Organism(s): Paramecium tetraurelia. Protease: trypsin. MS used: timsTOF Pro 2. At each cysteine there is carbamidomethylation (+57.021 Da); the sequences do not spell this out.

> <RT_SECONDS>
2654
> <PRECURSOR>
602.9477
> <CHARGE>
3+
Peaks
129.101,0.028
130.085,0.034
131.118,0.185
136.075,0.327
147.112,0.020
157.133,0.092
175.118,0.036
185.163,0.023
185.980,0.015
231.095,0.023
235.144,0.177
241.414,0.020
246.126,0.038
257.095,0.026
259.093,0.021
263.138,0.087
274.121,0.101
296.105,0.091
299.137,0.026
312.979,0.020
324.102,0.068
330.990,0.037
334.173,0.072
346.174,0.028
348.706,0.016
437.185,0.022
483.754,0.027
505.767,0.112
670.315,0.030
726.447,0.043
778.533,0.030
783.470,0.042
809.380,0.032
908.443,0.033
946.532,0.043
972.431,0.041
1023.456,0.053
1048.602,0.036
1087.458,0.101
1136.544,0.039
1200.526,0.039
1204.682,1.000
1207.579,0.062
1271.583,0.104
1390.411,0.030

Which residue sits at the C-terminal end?
That is lysine (K).

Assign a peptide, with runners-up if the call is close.
LCYVALDYEEEM(ox)KK, 99%

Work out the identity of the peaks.
y(1) 147.112; y(7) 972.431; y(8) 1087.458; y(10) 1271.583; b(2) 274.121; b(3) 437.185; y(1)-H2O 129.101; y(1)-NH3 130.085; y(8)-CH4SO 1023.456; y(9)-CH4SO 1136.544; y(10)-CH4SO 1207.579; a(2) 246.126; int YVA 334.173; immonium Y 136.075

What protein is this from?
Actin 1 isoform 1 (act1-1, Q867E9), residues 216 to 229 (not unique: other genes encoding it, 1).